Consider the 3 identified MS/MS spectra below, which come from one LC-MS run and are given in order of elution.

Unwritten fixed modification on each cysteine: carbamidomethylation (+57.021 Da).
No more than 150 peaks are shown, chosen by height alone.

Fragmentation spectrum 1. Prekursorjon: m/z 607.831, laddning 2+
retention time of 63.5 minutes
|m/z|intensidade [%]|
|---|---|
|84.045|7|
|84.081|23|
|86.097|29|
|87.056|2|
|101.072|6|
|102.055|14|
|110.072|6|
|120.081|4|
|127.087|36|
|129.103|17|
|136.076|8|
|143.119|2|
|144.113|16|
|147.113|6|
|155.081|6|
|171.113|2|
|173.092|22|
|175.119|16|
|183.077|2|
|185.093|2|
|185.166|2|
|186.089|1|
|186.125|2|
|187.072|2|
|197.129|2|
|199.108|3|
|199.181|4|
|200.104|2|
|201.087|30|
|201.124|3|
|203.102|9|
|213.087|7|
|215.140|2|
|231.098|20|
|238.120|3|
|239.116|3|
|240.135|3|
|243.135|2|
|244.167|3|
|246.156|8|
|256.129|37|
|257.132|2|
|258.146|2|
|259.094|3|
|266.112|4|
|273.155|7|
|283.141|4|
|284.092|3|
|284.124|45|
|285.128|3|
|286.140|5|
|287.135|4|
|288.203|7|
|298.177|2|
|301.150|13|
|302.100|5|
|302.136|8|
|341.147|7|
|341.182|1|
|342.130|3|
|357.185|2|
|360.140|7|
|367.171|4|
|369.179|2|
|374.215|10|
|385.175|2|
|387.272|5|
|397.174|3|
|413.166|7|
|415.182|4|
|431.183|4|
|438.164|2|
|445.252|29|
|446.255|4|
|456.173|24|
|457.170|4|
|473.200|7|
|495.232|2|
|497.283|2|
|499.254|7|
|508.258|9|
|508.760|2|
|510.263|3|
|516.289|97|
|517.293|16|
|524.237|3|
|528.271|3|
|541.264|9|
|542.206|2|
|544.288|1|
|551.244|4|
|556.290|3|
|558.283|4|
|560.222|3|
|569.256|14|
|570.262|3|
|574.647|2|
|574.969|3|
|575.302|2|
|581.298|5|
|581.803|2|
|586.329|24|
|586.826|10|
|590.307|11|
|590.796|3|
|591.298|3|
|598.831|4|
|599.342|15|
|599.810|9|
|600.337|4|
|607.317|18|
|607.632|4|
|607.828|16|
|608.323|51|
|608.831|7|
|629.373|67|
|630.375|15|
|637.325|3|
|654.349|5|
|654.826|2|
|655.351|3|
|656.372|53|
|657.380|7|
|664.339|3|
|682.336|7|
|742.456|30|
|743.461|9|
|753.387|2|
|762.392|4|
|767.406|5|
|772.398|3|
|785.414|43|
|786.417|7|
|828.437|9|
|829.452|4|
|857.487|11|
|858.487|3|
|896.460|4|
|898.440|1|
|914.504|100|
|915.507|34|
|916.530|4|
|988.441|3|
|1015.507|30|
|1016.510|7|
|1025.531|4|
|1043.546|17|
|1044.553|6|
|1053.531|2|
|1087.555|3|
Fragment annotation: y1 175.12; y2 246.16; y3 374.22; y4 445.25; y5 516.29; y6 629.37; y7 742.46; y8 857.49; y9 914.50; y10 1043.55; b2 301.15; b4 473.20; y3-17 357.19; y10-18 1025.53; b2-18 283.14; b2-17 284.12; b3-17 341.15; b4-17 456.17; b5-17 569.26; b6-17 682.34; b6-18^2 341.18; a1 144.11; a2 273.16; p^2 607.83; int(EG) 187.07; int(AQ) 200.10; int(GDL) 286.14; int(EGD) 302.10; int(EGDL) 415.18; immonium E-18 84.05; immonium K-17 84.08; immonium L/I 86.10; immonium Q 101.07; immonium E 102.06; b2-17 13C 285.13; y4 13C 446.26; y5 13C 517.29; b5-17 13C 570.26; y6 13C 630.38; y7 13C 743.46; y8 13C 858.49; y9 13C 915.51; y10 13C 1044.55
Leading candidate: (carb)-KEGDLIAAQAR
Est. probability: 0.99

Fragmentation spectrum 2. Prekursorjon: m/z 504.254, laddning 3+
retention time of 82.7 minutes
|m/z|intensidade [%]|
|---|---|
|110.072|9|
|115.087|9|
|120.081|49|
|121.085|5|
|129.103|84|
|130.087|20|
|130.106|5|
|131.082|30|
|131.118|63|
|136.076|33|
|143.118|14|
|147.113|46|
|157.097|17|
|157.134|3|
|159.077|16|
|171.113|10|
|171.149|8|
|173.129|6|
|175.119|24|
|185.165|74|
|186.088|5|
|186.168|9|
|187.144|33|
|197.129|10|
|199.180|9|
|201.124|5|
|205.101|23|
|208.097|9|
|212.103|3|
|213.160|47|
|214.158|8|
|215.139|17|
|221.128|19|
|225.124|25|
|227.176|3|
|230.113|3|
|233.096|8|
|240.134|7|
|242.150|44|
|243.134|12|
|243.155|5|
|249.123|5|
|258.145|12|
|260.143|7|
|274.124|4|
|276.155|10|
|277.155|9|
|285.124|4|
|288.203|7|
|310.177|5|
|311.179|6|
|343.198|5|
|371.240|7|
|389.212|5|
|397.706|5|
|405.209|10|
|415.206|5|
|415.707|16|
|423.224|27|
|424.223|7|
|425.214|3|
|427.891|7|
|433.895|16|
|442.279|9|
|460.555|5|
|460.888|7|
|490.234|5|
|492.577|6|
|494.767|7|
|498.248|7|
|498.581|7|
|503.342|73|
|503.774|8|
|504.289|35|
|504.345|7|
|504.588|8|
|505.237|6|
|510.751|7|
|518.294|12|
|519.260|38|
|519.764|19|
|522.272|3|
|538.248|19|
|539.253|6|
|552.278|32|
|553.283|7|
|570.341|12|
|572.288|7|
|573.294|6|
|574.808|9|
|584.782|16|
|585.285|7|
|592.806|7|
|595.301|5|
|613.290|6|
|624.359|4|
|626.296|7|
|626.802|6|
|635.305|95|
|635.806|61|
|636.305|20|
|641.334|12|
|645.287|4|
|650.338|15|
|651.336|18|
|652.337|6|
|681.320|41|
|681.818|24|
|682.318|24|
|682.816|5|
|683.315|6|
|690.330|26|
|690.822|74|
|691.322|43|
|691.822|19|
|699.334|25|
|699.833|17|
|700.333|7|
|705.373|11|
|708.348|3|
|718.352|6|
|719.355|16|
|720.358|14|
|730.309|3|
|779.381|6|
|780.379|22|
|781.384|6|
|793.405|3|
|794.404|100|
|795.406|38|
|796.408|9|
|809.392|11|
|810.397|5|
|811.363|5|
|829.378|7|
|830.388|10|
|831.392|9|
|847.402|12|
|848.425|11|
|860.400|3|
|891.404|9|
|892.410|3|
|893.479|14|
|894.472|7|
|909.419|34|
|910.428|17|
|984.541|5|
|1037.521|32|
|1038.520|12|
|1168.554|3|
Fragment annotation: y1 147.11; y2 276.16; y3 423.22; y4 538.25; y5 651.34; y6 780.38; y7 909.42; y8 1037.52; y8^2 519.26; y9 1168.55; y9^2 584.78; y10^2 635.31; y11^2 699.33; b2 242.15; b3 343.20; y1-18 129.10; y1-17 130.09; y2-18 258.15; y7-18 891.40; y8-17^2 510.75; y10-18^2 626.30; y11-18^2 690.33; y11-17^2 690.82; b2-17 225.12; a2 214.16; p-18^3 498.25; int(TMKE) 490.23; immonium F 120.08; immonium F 13C 121.09; y1-18 13C 130.11; b2 13C 243.16; p-18^3 13C 498.58; y8^2 13C 519.76; y4 13C 539.25; y9^2 13C 585.29; y10-18^2 13C 626.80; y10^2 13C 635.81; y10^2 13C2 636.31; y5 13C 652.34; y11-17^2 13C 691.32; y11-17^2 13C2 691.82; y11^2 13C 699.83; y11^2 13C2 700.33; y6 13C 781.38; y7-18 13C 892.41; y7 13C 910.43; y8 13C 1038.52
Leading candidate: LQTMKEELDFQ(deam)K
Est. probability: 0.99

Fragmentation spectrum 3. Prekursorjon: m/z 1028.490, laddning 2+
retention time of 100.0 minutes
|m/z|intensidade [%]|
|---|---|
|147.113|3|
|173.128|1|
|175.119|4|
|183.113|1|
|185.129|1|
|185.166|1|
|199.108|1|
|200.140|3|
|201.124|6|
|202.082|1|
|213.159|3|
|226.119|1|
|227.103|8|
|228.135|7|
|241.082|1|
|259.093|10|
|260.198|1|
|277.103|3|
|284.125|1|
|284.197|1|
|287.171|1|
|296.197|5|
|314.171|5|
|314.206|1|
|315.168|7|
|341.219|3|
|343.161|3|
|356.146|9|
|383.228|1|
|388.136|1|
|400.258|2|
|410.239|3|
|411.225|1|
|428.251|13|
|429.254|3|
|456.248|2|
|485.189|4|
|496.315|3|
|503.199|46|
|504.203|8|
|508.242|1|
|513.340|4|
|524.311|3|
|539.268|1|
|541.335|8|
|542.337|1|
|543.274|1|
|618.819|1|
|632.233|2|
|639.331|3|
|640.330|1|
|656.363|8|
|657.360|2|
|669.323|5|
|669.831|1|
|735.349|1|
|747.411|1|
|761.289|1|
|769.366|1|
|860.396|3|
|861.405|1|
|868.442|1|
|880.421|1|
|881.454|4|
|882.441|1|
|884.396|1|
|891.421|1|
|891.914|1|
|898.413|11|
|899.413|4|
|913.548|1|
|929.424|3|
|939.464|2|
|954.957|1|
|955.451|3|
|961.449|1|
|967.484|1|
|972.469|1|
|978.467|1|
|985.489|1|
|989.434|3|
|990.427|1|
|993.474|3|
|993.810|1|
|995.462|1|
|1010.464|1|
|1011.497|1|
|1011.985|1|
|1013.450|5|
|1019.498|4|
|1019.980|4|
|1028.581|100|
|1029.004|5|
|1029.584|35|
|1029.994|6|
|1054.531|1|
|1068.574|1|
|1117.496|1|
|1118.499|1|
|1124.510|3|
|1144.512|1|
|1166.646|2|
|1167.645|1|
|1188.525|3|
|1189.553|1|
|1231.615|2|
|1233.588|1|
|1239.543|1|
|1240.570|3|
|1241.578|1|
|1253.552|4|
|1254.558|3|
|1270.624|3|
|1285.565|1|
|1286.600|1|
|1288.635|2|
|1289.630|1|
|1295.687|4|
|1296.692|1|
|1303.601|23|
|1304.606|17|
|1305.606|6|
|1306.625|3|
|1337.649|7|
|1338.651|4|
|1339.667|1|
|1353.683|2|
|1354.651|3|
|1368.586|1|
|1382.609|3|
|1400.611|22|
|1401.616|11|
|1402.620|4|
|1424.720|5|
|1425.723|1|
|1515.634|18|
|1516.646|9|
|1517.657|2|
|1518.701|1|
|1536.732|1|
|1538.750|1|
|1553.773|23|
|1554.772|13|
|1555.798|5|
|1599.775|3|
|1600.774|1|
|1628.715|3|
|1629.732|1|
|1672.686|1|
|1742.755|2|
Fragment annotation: y2 277.10; y4 503.20; y5 632.23; y6 761.29; y9 1117.50; y10 1188.53; y12 1400.61; y13 1515.63; y14 1628.72; y15 1742.76; b2 201.12; b3 314.21; b4 428.25; b5 541.34; b6 656.36; b8 868.44; b11 1166.65; b12 1295.69; b13 1424.72; b14 1553.77; b17^2 954.96; y2-18 259.09; y3-18 388.14; y4-18 485.19; y12-18 1382.61; b2-18 183.11; b3-18 296.20; b4-18 410.24; b4-17 411.23; b5-17 524.31; b6-17 639.33; b14-17 1536.73; a2 173.13; a4 400.26; a5 513.34; p-17^2 1019.98; int(EP-28) 199.11; int(AK) 200.14; int(EP) 227.10; int(LN) 228.14; int(PDA) 284.13; int(SLN) 315.17; int(LNI) 341.22; int(NID) 343.16; int(EEP) 356.15; int(LNID) 456.25; int(PDAKVE) 640.33; b4 13C 429.25; y4 13C 504.20; b5 13C 542.34; y9 13C 1118.50; b11 13C 1167.65; b12 13C 1296.69; y12 13C 1401.62; y12 13C2 1402.62; b13 13C 1425.72; y13 13C 1516.65; y13 13C2 1517.66; b14 13C 1554.77; y14 13C 1629.73
Leading candidate: LSLNIDPDAKVEEEPEEE
Est. probability: 0.99

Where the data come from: The origin of the sample is Homo sapiens. Sample details: material: glioblastoma cell line cells. Spectra were acquired by HCD fragmentation.